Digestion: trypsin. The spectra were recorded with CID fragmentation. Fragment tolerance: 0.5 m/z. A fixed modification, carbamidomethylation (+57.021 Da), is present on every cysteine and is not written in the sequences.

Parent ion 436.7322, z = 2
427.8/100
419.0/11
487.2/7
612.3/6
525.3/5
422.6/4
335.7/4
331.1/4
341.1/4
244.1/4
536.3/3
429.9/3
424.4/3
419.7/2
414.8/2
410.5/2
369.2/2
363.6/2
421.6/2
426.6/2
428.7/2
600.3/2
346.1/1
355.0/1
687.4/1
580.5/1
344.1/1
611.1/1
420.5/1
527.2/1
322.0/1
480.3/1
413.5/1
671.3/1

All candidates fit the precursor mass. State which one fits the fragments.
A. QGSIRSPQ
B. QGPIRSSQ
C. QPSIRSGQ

A; QGSIRSPQ.

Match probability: 99%
Peak labels: 244.1 [y2], 331.1 [y3], 427.8 [precursor-H2O^2], 487.2 [y4], 525.3 [b5-NH3], 612.3 [b6-NH3]